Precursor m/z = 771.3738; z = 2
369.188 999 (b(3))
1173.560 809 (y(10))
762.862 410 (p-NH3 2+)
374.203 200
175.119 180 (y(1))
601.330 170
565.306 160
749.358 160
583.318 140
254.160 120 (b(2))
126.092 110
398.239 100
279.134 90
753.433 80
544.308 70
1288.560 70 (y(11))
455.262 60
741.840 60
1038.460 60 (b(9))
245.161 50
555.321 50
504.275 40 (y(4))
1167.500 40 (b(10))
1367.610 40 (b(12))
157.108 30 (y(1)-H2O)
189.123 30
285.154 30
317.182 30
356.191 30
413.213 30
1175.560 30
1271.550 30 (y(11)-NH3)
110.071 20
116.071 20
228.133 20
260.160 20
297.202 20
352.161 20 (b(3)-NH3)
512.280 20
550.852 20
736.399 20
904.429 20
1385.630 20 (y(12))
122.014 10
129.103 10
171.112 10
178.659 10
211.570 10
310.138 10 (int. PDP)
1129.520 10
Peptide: RPDPNTPMEETVR [0.99]
Modifications: none
Chemical formula: C63H104N20O23S
Monoisotopic mass: 1540.7304 Da
Intensity explained: 60%
Bonds covered: 6 of 12
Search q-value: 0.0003
Precursor neutral mass: 1540.733 Da
Peptide ends: one end was not made by the enzyme
Order taken from the database: P4-E9, T11-V12

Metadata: Organism of origin: Mus musculus. Experimental condition: material: brain. The proteins underwent trypsin digestion. Instrument | Q Exactive.